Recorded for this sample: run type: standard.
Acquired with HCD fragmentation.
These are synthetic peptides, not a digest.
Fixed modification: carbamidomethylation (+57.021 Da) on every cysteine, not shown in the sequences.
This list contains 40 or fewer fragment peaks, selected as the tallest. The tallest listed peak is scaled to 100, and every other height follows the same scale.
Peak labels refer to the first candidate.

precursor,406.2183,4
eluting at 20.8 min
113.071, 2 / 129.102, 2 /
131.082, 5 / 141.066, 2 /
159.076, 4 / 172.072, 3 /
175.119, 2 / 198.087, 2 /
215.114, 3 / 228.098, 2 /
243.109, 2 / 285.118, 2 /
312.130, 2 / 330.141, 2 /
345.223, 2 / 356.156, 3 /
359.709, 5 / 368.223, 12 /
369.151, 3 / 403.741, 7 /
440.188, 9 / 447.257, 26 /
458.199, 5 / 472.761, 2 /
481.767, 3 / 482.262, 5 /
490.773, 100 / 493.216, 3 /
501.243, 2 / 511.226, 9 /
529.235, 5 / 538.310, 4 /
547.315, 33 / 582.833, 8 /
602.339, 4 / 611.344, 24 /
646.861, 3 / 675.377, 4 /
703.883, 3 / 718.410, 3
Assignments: 175.119 y1 +R, 345.223 y3 +LG, 368.223 y6^2 +PHR, 403.741 y7^2 +A, 447.257 y8^2 +S, 490.773 y9^2 +S, 547.315 y10^2 +L, 582.833 y11^2 +A, 611.344 y12^2 +G, 646.861 y13^2 +A, 675.377 y14^2 +G, 703.883 y15^2 +G, 159.076 b2 +AS, 330.141 b5 +GGG, 458.199 b7 +AG, 529.235 b8 +A, 215.114 y2-NH3, 718.410 y6-NH3, 359.709 y6-NH3^2, 481.767 y9-H2O^2, 482.262 y9-NH3^2, 538.310 y10-H2O^2, 602.339 y12-H2O^2, 141.066 b2-H2O, 198.087 b3-H2O, 312.130 b5-H2O, 440.188 b7-H2O, 511.226 b8-H2O, 131.082 a2, 501.243 a8, 172.072 internal GGG, 243.109 internal GGGA
Peptide call: ASGGGAGALSSAPHRLGR [99%]
Mods: none
Chemical formula: C66H112N26O22
Calculated monoisotopic mass: 1620.8444 Da
Mass error: -0.2 ppm
Bonds covered: 13 of 17